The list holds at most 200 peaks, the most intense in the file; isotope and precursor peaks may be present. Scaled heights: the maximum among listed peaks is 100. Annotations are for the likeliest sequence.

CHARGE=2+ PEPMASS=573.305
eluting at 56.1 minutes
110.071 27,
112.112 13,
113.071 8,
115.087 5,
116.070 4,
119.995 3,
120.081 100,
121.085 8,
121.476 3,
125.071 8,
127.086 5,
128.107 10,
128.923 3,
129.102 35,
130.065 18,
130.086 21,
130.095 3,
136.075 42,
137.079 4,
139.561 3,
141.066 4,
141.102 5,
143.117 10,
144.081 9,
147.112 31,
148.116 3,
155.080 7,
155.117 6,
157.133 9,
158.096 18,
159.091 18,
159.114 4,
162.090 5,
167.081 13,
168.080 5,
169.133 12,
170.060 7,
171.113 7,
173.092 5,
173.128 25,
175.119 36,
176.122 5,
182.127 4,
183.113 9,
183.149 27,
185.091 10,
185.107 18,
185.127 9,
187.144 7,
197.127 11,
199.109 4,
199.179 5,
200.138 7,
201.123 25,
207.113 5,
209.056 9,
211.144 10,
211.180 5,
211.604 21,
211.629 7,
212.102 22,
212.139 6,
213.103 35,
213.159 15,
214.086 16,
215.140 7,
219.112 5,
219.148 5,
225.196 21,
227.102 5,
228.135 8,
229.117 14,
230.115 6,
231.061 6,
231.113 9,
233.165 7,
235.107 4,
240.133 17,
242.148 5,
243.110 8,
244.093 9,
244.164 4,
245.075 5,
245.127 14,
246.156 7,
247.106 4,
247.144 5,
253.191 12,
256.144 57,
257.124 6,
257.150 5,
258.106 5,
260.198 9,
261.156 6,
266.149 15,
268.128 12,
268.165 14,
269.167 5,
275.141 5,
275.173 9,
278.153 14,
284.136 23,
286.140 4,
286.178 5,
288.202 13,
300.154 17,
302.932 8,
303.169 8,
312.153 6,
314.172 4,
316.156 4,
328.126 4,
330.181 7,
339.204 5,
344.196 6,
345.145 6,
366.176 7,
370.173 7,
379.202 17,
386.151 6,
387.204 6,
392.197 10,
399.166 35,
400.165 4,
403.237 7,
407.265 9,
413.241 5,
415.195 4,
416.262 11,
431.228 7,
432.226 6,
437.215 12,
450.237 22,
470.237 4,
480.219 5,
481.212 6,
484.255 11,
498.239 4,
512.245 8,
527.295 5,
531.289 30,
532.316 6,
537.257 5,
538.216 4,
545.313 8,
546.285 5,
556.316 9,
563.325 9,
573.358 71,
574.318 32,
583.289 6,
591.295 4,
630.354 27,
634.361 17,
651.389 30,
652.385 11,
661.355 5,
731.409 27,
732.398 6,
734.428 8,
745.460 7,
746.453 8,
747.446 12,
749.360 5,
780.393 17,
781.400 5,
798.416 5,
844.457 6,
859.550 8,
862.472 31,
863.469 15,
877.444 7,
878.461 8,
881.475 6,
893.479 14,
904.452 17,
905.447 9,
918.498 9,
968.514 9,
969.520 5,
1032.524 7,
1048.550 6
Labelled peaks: 129.10 [y1-H2O] | 130.09 [y1-NH3] | 147.11 [y1] | 148.12 [y1 13C] | 159.09 [imm W] | 256.14 [a2] | 268.17 [int(IAT-H2O)] | 269.17 [int(IAT-H2O) 13C] | 278.15 [y2] | 284.14 [b2] | 286.18 [int(IAT)] | 300.15 [int(DIA)] | 379.20 [y3] | 399.17 [b3] | 400.17 [b3 13C] | 413.24 [int(DIAI)] | 415.20 [int(WDI)] | 432.23 [y4-H2O] | 450.24 [y4] | 484.26 [a4] | 512.25 [b4] | 545.31 [y5-H2O] | 546.29 [y5-NH3] | 563.33 [y5] | 583.29 [b5] | 634.36 [y6] | 747.45 [y7] | 844.46 [y8-H2O] | 862.47 [y8] | 863.47 [y8 13C] | 1048.55 [y9]
Top hit: (+26.02)-AWDIAIATMK - 85%; anything else - 15%
Calculated monoisotopic mass: 1144.5951 Da
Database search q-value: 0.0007
Neutral mass: 1144.595 Da
Order not fixed by the main ion series: none

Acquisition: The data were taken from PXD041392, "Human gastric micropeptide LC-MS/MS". The material is from Homo sapiens. The sample: extract: 3-10 kDa ultrafiltration fraction. The proteins underwent trypsin digestion. Spectra were acquired by HCD fragmentation; the instrument was Orbitrap Fusion Lumos.